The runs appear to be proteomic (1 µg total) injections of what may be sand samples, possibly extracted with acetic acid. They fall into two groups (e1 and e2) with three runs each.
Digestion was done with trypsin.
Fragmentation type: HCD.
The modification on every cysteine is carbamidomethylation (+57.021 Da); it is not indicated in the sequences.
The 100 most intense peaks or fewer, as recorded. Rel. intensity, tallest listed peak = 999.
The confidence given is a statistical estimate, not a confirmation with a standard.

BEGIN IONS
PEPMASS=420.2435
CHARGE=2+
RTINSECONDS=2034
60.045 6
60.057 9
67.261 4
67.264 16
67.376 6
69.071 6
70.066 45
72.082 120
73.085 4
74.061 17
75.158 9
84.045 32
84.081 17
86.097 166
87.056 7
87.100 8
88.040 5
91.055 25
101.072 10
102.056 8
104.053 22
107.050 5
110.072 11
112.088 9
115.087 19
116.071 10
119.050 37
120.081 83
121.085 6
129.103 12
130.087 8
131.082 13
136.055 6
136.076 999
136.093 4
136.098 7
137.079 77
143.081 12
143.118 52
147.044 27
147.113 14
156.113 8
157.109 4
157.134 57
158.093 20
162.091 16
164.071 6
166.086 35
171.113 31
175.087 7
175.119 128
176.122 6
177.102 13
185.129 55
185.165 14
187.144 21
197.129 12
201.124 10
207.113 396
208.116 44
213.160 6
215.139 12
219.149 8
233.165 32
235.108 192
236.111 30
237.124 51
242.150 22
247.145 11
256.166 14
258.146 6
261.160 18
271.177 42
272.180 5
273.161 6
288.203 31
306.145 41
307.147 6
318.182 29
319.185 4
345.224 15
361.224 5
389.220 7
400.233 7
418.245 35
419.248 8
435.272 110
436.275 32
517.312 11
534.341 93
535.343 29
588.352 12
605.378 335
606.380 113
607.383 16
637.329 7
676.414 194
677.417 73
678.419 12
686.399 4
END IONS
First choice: YAAVFIR
Confidence in the match: 99%
Other possibilities: n/a
PTMs: none
Calculated mass: 838.4701 Da
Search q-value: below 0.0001
Stretches of unproven order: none
Annotated peaks:
72.082 imm(V)
73.085 imm(V) isotope
86.097 imm(L/I)
87.100 imm(L/I) isotope
112.088 imm(R-NH3)
115.087 internal AA-CO
120.081 imm(F)
121.085 imm(F) isotope
136.076 imm(Y)
137.079 imm(Y) isotope
143.081 internal AA
143.118 internal AV-CO
157.109 y(1)-H2O
158.093 y(1)-NH3
171.113 internal AV
175.119 y(1)
176.122 y(1) isotope
207.113 a(2)
208.116 a(2) isotope
219.149 internal VF-CO
233.165 internal FI-CO
235.108 b(2)
236.111 b(2) isotope
242.150 internal AAV
247.145 internal VF
261.160 internal FI
271.177 y(2)-NH3
272.180 y(2)-NH3 isotope
288.203 y(2)
306.145 b(3)
307.147 b(3) isotope
318.182 internal AVF
319.185 internal AVF isotope
389.220 internal AAVF
418.245 y(3)-NH3
419.248 y(3)-NH3 isotope
435.272 y(3)
436.275 y(3) isotope
517.312 y(4)-NH3
534.341 y(4)
535.343 y(4) isotope
588.352 y(5)-NH3
605.378 y(5)
606.380 y(5) isotope
607.383 y(5) 2nd isotope
676.414 y(6)
677.417 y(6) isotope
678.419 y(6) 2nd isotope